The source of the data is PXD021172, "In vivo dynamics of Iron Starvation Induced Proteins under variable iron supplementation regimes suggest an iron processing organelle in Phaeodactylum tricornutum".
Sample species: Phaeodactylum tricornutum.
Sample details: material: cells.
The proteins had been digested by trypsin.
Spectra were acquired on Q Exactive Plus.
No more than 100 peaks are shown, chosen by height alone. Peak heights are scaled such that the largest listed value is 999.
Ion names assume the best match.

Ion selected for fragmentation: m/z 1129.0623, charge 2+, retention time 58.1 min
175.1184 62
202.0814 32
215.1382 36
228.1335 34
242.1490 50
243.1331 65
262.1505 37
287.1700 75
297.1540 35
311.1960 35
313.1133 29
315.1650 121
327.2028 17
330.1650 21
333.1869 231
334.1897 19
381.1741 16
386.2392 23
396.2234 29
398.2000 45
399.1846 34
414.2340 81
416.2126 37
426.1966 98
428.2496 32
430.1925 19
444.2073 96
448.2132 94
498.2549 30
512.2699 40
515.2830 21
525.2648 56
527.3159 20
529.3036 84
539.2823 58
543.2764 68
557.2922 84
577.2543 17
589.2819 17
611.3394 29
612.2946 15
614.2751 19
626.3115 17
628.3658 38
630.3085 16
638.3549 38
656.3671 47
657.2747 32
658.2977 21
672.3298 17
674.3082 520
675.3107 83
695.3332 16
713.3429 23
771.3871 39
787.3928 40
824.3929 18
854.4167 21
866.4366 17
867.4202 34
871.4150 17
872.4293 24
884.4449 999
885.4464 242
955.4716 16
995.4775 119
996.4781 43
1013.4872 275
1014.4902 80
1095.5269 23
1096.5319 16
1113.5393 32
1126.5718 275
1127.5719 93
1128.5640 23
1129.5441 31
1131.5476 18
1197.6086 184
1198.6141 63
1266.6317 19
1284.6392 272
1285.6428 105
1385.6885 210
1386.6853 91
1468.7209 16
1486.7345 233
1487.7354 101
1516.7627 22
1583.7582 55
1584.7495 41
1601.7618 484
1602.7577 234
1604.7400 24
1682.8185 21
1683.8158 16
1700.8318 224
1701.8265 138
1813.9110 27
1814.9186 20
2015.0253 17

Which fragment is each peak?
y1+ (175.12), y2+ (262.15), y3+ (333.19), y4+ (448.21), y5+ (577.25), y6+ (674.31), y7+ (787.39), y8+ (884.44), y9+ (1013.49), y10+ (1126.57), y11+ (1197.61), y12+ (1284.64), y13+ (1385.69), y14+ (1486.73), y15+ (1601.76), y16+ (1700.83), y17+ (1813.91), b2+ (243.13), b3+ (330.17), b5+ (444.21), b6+ (557.29), b8+ (771.39), b9+ (872.43), b12+ (1131.55), y8-H2O+ (866.44), y8-NH3+ (867.42), y9-H2O+ (995.48), y12-H2O+ (1266.63), y14-H2O+ (1468.72), y15-H2O+ (1583.76), y16-H2O+ (1682.82), b5-H2O+ (426.20), b6-H2O+ (539.28), b7-H2O+ (638.35), b9-H2O+ (854.42), b10-H2O+ (955.47), b12-H2O+ (1113.54), a2+ (215.14), a5+ (416.21), internal-SGG (202.08), internal-GGL (228.13), internal-SGGL (315.17), internal-GGLV (327.20), y3+ isotope (334.19), y6+ isotope (675.31), y8+ isotope (885.45), y9-H2O+ isotope (996.48), y9+ isotope (1014.49), y10+ isotope (1127.57), y11+ isotope (1198.61), y12+ isotope (1285.64), y13+ isotope (1386.69), y14+ isotope (1487.74), y15-H2O+ isotope (1584.75), y15+ isotope (1602.76), y16-H2O+ isotope (1683.82), y16+ isotope (1701.83), y17+ isotope (1814.92)

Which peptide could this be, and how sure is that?
- LESGGLVDTTSALEPLPEDASR: 0.99